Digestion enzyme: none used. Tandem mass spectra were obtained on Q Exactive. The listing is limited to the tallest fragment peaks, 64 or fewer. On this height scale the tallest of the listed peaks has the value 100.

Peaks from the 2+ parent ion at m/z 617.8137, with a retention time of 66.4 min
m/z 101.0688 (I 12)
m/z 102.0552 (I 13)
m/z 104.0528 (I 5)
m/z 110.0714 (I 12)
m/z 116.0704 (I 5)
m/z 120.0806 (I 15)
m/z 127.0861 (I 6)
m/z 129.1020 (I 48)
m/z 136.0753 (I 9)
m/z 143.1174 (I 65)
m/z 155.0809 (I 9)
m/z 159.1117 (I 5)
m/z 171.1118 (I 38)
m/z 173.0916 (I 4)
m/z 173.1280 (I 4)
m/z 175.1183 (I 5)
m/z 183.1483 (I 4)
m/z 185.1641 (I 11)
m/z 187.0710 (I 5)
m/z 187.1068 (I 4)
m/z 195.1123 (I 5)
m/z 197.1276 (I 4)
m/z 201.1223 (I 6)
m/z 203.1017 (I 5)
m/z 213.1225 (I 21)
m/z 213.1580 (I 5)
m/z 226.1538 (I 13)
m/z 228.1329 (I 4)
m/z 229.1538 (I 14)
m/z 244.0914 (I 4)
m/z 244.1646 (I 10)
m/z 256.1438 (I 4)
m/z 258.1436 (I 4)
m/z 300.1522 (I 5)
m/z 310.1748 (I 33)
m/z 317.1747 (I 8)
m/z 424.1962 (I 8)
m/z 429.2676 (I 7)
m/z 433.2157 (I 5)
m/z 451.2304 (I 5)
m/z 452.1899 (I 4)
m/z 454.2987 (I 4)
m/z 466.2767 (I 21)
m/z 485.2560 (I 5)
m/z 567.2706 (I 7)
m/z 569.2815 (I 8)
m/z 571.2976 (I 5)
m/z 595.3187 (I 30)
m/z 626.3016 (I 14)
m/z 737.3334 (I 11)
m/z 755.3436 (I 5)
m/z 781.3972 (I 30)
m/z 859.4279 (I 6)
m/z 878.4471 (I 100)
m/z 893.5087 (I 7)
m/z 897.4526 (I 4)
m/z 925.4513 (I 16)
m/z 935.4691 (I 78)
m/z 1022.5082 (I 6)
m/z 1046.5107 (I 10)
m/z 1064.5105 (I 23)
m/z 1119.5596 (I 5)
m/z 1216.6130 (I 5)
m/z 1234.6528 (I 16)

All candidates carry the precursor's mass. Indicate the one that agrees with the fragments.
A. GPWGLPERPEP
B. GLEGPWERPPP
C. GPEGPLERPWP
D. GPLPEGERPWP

B.

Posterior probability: 0.99
Peak annotations: 102.0552 -> imm E; 116.0704 -> y1; 127.0861 -> int. GP-CO; 143.1174 -> a2; 155.0809 -> int. GP; 171.1118 -> b2; 187.0710 -> int. EG; 195.1123 -> y2-H2O; 213.1225 -> y2; 300.1522 -> b3; 310.1748 -> y3; 466.2767 -> y4; 569.2815 -> int. PWER; 595.3187 -> y5; 781.3972 -> y6; 878.4471 -> y7; 897.4526 -> a8; 925.4513 -> b8; 935.4691 -> y8; 1022.5082 -> b9; 1046.5107 -> y9-H2O; 1064.5105 -> y9; 1119.5596 -> b10